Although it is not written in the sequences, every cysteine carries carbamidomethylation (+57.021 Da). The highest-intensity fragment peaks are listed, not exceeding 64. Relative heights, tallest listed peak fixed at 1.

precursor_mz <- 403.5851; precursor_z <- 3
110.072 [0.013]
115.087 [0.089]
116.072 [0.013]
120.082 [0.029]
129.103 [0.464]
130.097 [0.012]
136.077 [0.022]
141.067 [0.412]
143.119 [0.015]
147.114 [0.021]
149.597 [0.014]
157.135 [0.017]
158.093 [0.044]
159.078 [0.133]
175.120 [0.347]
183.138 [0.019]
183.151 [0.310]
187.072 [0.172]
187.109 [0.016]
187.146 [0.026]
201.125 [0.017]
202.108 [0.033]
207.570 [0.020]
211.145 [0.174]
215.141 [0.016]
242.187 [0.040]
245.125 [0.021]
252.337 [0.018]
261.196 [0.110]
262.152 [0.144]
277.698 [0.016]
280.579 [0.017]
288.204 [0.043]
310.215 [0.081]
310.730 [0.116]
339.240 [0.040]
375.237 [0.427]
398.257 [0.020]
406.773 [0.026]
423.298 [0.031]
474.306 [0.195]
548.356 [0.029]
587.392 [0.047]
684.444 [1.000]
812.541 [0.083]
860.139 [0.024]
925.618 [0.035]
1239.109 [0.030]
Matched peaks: 158.093 = y1-NH3 | 159.078 = a2 | 175.120 = y1 | 183.151 = int. PL-CO | 187.072 = b2 | 201.125 = int. LS | 211.145 = int. PL | 242.187 = int. LK | 245.125 = y2-NH3 | 262.152 = y2 | 310.215 = int. PLV | 339.240 = int. PLK | 375.237 = y3 | 398.257 = y7-NH3++ | 406.773 = y7++ | 423.298 = int. PLVL | 474.306 = y4 | 587.392 = y5 | 684.444 = y6 | 812.541 = y7 | 925.618 = y8
What it could be:
1. ADPLKPLVLSR (0.99)
Chemical formula: C55H97N15O15
Precursor mass error: +3.8 ppm
Backbone bonds with an ion: 9 of 10
Protein: Dynein regulatory complex protein 10 (IQCD, Q96DY2)
Neutral mass: 1207.733 Da
Residues the ladder does not order: A1-D2

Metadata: Source organism: Homo sapiens. Precursor fragmentation: HCD.